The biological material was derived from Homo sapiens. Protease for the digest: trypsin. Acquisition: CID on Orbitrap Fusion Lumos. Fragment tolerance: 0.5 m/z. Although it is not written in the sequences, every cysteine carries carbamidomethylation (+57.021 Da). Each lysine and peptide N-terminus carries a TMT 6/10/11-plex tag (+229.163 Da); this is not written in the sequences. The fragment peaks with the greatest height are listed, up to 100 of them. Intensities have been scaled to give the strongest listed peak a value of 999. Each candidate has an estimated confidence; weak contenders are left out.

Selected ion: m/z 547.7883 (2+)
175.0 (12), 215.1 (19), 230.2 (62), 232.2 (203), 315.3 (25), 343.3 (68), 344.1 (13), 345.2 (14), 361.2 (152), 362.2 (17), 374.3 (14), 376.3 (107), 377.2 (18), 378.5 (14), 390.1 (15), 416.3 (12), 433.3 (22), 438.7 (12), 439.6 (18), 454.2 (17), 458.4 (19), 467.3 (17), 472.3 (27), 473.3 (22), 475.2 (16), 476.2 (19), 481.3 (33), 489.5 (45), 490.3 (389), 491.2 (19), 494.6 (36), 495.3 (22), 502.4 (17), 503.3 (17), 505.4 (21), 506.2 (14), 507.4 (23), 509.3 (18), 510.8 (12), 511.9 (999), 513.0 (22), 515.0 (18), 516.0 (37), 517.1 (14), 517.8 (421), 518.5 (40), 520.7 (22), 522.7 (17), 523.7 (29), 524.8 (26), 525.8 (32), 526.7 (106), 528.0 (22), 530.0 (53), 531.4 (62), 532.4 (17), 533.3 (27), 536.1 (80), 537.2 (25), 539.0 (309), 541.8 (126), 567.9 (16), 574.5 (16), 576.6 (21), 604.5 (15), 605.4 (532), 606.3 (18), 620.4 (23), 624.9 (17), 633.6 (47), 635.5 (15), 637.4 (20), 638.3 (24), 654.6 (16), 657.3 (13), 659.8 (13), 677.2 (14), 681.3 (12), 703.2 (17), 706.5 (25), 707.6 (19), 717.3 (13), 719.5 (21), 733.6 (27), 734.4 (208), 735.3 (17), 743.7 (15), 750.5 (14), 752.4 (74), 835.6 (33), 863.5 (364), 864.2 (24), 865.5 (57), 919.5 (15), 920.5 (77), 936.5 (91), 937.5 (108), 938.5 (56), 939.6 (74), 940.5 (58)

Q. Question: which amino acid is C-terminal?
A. R (arginine).

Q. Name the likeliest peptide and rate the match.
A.
- LFDEEGR	99%

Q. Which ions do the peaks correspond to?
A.
b3 605.4
y4 490.3
b5 863.5
p-H2O++ 539.0
b4 734.4
y2 232.2
y3 361.2
b6 920.5
y6 752.4
a1 315.3
y4 13C 491.2
b3 13C 606.3
y3 13C 362.2
b4 13C 735.3

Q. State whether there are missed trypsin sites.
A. Missed cleavages: none.

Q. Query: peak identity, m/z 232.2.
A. The signal at m/z 232.2 is annotated y2: the last 2 residues (GR), charge 1+.

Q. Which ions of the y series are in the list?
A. y2, y3, y4 and y6.